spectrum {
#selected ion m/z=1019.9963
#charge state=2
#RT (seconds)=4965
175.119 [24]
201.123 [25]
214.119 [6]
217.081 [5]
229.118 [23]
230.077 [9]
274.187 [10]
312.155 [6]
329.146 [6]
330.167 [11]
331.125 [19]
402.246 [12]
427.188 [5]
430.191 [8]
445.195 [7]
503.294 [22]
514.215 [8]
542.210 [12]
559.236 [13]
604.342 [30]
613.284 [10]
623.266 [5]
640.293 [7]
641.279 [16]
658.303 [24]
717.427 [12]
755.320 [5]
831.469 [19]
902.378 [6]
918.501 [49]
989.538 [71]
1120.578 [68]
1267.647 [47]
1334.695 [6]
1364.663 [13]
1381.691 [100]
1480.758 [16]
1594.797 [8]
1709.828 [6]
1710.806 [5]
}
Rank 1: DLTDNVNFMASNLTTQVR [almost certain, 99%]
Mass error: -0.4 ppm | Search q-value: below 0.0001 | Source protein: histidine kinase (MXAN_6735, Q1CXM1) | Taxon: Myxococcus xanthus | Order not shown by the fragments: D1-L2
Peak annotations:
175.119,y1
201.123,a2
214.119,int NV
217.081,int TD
229.118,b2
230.077,int DN
274.187,y2
312.155,b3-18
329.146,int DNV
330.167,b3
331.125,int TDN
402.246,y3
430.191,int TDNV
445.195,b4
503.294,y4
542.210,b5-17
559.236,b5
604.342,y5
640.293,b6-18
641.279,b6-17
658.303,b6
717.427,y6
755.320,b7-17
831.469,y7
918.501,y8
989.538,y9
1120.578,y10
1267.647,y11
1364.663,y12-17
1381.691,y12
1480.758,y13
1594.797,y14
1709.828,y15

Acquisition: The sample derives from Myxococcus xanthus DK 1622. The sample: strain: DK1622 derivative. Protein cleavage by trypsin. Instrument of acquisition: Q Exactive.